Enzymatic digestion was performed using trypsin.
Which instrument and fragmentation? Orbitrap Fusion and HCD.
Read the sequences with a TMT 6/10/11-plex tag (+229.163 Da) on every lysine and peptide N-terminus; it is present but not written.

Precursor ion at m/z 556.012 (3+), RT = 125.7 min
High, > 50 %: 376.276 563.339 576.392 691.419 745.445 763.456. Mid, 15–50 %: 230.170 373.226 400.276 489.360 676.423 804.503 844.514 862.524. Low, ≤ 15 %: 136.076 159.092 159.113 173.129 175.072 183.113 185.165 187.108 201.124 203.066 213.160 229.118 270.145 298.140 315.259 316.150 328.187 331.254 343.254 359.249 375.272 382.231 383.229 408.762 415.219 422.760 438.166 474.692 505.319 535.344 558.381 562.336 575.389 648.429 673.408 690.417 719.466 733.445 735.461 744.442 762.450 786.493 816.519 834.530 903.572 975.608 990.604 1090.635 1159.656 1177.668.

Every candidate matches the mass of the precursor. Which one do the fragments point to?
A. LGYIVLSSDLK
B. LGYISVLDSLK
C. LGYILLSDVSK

(B)
The b and y ions that match come to 10 for A, 16 for B and 6 for C.

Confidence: near certain
Annotated peaks:
| m/z | ion |
|---|---|
| 136.076 | imm Y |
| 159.113 | int(SV-CO) |
| 173.129 | int(IS-CO) |
| 175.072 | int(DS-CO) |
| 183.113 | int(IS-H2O) |
| 185.165 | int(VL-CO) |
| 187.108 | int(SV) |
| 201.124 | int(IS) |
| 203.066 | int(DS) |
| 213.160 | int(VL) |
| 229.118 | int(LD) |
| 230.170 | cleaved tag |
| 298.140 | int(LDS-H2O) |
| 315.259 | a1 |
| 316.150 | int(LDS) |
| 328.187 | int(VLD) |
| 343.254 | b1 |
| 359.249 | y1-NH3 |
| 376.276 | y1 |
| 400.276 | b2 |
| 415.219 | int(SVLD) |
| 489.360 | y2 |
| 535.344 | a3 |
| 558.381 | y3-H2O |
| 563.339 | b3 |
| 576.392 | y3 |
| 648.429 | a4 |
| 673.408 | y4-H2O |
| 676.423 | b4 |
| 691.419 | y4 |
| 735.461 | a5 |
| 745.445 | b5-H2O |
| 763.456 | b5 |
| 786.493 | y5-H2O |
| 804.503 | y5 |
| 834.530 | a6 |
| 844.514 | b6-H2O |
| 862.524 | b6 |
| 903.572 | y6 |
| 975.608 | b7 |
| 990.604 | y7 |
| 1090.635 | b8 |
| 1159.656 | b9-H2O |
| 1177.668 | b9 |